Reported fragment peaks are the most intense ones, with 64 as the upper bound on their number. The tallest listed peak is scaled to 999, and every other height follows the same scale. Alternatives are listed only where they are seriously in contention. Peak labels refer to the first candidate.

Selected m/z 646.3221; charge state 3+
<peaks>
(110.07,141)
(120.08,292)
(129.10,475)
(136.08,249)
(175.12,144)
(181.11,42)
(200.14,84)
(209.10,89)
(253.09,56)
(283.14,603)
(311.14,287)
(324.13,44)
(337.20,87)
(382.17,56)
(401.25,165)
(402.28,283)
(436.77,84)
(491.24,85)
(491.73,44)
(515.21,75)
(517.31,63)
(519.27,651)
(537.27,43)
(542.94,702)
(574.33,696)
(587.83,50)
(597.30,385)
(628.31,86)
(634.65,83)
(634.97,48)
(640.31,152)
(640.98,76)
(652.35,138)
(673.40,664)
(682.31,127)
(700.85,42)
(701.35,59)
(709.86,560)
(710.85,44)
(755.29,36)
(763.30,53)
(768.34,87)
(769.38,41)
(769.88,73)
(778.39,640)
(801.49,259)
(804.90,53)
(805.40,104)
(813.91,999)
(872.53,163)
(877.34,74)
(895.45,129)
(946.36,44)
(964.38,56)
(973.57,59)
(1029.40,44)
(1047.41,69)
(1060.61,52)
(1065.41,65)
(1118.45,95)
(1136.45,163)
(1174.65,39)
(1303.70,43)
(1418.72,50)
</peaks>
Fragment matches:
mz,ion
110.07,H immonium
120.08,F immonium
136.08,Y immonium
175.12,y1
181.11,int. AH-CO
200.14,int. AK
209.10,int. AH
253.09,int. HD
283.14,a2
311.14,b2
324.13,int. AHD
337.20,y6^2+
382.17,b3
401.25,y7^2+
402.28,y3
436.77,y8^2+
517.31,y4
519.27,y14^3+
542.94,y15^3+
574.33,y5
587.83,y11^2+
597.30,y16^3+
640.31,p-H2O^3+
652.35,y12^2+
673.40,y6
682.31,b12^2+
700.85,y13-H2O^2+
701.35,y13-NH3^2+
709.86,y13^2+
763.30,b6
768.34,b14^2+
769.38,y14-H2O^2+
769.88,y14-NH3^2+
778.39,y14^2+
801.49,y7
804.90,y15-H2O^2+
805.40,y15-NH3^2+
813.91,y15^2+
872.53,y8
877.34,b7
895.45,y16^2+
946.36,b8-H2O
964.38,b8
973.57,y9
1047.41,b9-H2O
1060.61,y10
1065.41,b9
1118.45,b10-H2O
1136.45,b10
1174.65,y11
1303.70,y12
1418.72,y13
Sequence: FYAHDENSTAKVGDKVR, 99%
Calculated monoisotopic mass: 1935.9439 Da; Mass error: +0.3 ppm; Bonds covered: 15 of 16; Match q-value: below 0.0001; Protein: Small ribosomal subunit protein uS17 (rpsQ, B2UMT0); Position in protein: 53-69; Taxon: Akkermansia muciniphila; Precursor neutral mass: 1935.944 Da; Order not shown by the fragments: K15-V16

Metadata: Material from Akkermansia muciniphila ATCC BAA-835 was analysed. The sample: strain: MucT (ATCC BAA-835); material: cells; medium: basal medium; treatment: vehicle control; time: 21 h. For digestion, trypsin was used. Instrument: Orbitrap Exploris 480; fragmentation: HCD.